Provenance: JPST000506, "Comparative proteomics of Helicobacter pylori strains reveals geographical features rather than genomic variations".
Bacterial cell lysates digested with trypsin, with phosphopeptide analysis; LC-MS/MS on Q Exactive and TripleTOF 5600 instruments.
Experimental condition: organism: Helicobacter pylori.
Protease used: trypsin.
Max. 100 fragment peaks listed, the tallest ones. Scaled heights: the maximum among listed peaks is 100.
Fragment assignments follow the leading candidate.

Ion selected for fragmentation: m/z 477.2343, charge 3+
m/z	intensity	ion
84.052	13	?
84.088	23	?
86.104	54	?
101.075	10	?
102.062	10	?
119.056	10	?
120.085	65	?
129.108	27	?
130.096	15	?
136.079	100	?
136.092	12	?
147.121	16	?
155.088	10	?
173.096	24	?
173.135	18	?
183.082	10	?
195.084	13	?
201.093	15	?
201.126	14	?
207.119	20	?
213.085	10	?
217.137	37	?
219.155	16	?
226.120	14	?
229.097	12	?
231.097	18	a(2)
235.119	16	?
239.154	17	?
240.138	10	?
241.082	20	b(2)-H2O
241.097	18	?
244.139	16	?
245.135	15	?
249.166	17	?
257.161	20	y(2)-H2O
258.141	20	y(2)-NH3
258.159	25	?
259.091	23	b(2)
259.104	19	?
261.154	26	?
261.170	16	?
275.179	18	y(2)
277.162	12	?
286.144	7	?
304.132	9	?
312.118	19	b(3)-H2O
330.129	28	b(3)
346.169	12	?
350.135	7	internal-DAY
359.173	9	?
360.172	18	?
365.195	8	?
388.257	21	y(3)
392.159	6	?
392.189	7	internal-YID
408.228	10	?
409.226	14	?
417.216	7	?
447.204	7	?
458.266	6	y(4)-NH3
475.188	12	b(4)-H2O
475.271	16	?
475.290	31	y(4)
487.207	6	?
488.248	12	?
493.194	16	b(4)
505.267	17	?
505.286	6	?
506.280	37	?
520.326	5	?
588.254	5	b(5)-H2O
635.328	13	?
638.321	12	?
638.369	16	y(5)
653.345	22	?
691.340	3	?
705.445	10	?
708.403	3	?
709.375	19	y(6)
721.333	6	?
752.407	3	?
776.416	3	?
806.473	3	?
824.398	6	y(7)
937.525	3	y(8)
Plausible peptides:
1. EEAYIDAYSLQK | 99%
Modifications: none | Elemental formula: C64H96N14O23 | Mass error: +2.7 ppm | Bonds covered: 9 of 11 | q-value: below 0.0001 | Species: Helicobacter pylori | Stretches of unproven order: Q11-K12